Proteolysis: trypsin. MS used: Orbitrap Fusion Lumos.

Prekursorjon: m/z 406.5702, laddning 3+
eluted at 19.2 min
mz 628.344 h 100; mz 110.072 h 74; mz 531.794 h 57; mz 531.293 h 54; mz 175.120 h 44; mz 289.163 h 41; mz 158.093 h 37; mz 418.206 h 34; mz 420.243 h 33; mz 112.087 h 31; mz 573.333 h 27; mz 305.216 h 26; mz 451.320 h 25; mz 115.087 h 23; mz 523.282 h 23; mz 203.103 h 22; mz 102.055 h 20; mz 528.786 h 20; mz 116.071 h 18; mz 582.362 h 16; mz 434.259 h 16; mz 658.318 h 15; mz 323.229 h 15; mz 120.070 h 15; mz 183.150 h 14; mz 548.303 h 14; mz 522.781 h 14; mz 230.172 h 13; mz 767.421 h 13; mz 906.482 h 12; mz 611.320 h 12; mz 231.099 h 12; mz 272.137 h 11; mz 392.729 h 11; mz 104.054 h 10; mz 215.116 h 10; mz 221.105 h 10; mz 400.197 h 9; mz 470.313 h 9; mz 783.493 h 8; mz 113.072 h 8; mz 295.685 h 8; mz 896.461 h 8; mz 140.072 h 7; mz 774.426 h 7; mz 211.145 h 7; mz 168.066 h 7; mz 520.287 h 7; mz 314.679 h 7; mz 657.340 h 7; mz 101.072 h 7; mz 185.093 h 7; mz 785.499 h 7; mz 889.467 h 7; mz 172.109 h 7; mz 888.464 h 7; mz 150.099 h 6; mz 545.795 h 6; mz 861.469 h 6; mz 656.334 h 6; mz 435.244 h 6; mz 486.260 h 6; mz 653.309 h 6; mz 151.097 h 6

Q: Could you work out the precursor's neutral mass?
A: 1216.689 Da, i.e. (m/z − 1.00728) × 3.

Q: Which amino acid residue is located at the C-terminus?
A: Arginine, i.e. R.

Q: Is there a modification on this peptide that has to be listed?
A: Yes, this peptide has a TMTpro tag on the N-terminus.

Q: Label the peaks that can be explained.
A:
y(1): 175.120
y(3): 289.163
y(4): 418.206
y(5): 531.293
y(6): 628.344
y(6)^2: 314.679
y(7)^2: 392.729
b(1): 434.259
b(2)^2: 295.685
y(1)-17: 158.093
y(2)-17: 215.116
y(3)-17: 272.137
y(4)-18: 400.197
y(6)-17: 611.320
y(7)-17: 767.421
b(2)-17: 573.333
imm(E): 102.055
imm(R-17): 112.087
intact tag: 305.216

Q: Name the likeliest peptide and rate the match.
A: [TMTpro]-ERPLEGGR
P(correct): 99%